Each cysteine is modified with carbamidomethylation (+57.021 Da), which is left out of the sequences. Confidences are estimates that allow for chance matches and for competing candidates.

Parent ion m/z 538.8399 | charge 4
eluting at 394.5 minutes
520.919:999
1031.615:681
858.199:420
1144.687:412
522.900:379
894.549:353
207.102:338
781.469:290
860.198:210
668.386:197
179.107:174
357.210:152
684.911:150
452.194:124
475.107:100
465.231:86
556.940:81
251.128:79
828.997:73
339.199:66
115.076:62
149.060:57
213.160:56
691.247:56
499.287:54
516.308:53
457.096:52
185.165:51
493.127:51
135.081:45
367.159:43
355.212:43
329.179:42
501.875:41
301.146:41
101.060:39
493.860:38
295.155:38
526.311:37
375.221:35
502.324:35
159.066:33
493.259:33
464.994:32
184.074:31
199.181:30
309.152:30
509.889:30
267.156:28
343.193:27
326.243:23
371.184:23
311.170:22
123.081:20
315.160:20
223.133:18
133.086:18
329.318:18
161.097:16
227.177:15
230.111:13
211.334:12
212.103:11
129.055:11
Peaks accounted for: a2 (185.165) | b2 (213.160) | int TVQ-H2O (311.170) | b3 (326.243) | int TVQ (329.179) | y9++ (516.308) | y4 (526.311) | y6 (668.386) | y12-NH3++ (684.911) | y7 (781.469) | y15++ (828.997) | y8 (894.549) | y9 (1031.615) | y10 (1144.687)
Proposed peptide: IVLLGATVQLIHLLAALHTR
Probability correct: 90%
Mods: none | Precursor neutral mass: 2151.330 Da

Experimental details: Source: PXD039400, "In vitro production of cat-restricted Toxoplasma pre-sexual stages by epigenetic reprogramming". The study's record names Homo sapiens and Toxoplasma gondii RH. The sample: strain: RH AP2XII-1 mAID / AP2XI-2 mAID; material: infected human foreskin fibroblast cells; genotype: AP2XII-1 and AP2XI-2 conditional double knockdown (auxin-inducible degron); treatment: indole-3-acetic acid (AP2 depletion); time: 48 h; medium: DMEM with 10% fetal bovine serum. Proteolysis was carried out with trypsin. Instrument used: Q Exactive HF.